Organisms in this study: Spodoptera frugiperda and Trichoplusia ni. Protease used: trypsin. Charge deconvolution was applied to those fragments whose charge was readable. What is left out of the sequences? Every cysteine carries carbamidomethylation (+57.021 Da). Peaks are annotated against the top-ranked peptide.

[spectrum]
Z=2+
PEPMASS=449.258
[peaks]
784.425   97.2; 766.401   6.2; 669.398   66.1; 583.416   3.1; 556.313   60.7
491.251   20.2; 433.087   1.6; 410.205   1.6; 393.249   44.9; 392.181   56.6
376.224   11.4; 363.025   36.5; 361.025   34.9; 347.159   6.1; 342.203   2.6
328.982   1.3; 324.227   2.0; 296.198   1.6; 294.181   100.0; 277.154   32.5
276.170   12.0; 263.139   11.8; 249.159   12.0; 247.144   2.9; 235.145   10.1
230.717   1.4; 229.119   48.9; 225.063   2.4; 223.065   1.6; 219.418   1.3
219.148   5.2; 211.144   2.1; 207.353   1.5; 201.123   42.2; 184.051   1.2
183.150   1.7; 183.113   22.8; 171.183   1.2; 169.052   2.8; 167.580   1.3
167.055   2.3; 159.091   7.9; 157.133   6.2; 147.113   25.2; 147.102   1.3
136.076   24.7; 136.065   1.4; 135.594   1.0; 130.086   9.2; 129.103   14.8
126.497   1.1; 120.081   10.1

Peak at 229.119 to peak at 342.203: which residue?
The gap comes to 113.084. The residue that fits is leucine or isoleucine (L/I), residue mass 113.084.

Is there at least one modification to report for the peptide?
None to report.

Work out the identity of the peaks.
294.18: y2; 784.43: y6; 669.40: y5; 556.31: y4; 392.18: internal DIY; 229.12: b2; 393.25: y3; 201.12: a2; 277.15: y2-NH3; 147.11: y1; 136.08: immonium Y; 491.25: internal DIYV; 129.10: y1-H2O; 276.17: y2-H2O; 263.14: internal YV; 376.22: y3-NH3; 235.15: internal YV-CO; 120.08: immonium F; 130.09: y1-NH3; 219.15: internal VF-CO; 247.14: internal VF; 342.20: b3; 410.21: internal YVF

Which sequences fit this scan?
LDIYVFK, probability 99%

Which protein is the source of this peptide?
Probable Golgi SNAP receptor complex member 2 (LOC118262201, A0A9R0EEF0, Spodoptera frugiperda), residues 50 to 56; number of other genes with the same peptide: 2.

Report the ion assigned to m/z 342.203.
The identity of the m/z 342.203 peak is b3: the first 3 residues (LDI), charge 1+.

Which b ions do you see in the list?
b2 and b3.

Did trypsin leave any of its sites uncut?
No site was missed.